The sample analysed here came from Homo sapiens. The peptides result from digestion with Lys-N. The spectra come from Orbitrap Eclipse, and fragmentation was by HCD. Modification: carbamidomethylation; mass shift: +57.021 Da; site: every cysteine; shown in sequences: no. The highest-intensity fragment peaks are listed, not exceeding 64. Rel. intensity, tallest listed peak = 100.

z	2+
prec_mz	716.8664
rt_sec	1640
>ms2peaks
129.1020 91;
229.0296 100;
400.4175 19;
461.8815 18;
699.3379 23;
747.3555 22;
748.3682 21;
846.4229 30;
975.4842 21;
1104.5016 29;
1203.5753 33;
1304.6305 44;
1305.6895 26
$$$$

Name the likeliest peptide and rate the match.
- KTVEEVTVERNE [near certain]

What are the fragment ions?
1304.6305 y11
1203.5753 y10
846.4229 y7
1104.5016 y9
747.3555 y6

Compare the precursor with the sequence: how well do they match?
From the calculated m/z, 716.8675, an error of -1.6 ppm follows.

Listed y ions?
y6, y7, y9, y10 and y11.

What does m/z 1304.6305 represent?
m/z 1304.6305 is due to y11, that is, the last 11 residues (TVEEVTVERNE), charge 1+.